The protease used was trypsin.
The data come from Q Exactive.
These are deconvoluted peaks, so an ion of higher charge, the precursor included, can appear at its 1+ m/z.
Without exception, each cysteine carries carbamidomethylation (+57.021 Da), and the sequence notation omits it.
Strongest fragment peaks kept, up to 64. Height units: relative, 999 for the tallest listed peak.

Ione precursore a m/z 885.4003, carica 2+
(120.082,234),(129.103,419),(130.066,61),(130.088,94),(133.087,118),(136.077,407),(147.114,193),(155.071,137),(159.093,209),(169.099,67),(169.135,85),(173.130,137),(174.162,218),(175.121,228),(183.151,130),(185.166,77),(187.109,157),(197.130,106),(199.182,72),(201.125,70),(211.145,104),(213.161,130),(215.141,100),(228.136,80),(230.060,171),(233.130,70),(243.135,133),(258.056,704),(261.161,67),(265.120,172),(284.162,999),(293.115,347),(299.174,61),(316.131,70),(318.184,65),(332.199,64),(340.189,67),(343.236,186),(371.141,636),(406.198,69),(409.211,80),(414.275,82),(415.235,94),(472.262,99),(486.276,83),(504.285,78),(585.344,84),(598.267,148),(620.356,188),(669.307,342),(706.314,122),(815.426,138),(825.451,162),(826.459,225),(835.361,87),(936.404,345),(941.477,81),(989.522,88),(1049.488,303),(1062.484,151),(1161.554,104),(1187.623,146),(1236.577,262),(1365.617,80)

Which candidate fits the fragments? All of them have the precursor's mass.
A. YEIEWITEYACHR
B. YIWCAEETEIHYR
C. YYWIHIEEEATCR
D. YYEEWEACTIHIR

YEIEWITEYACHR (A). The counts of b and y ions that match are 7 for A, 1 for B, 1 for C and 1 for D.

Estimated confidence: 0.99
Fragment assignments: immonium Y 136.077 | immonium W 159.093 | y(1) 175.121 | a(2) 265.120 | b(2) 293.115 | b(3) 406.198 | y(5) 706.314 | y(6) 835.361 | y(7) 936.404 | y(8) 1049.488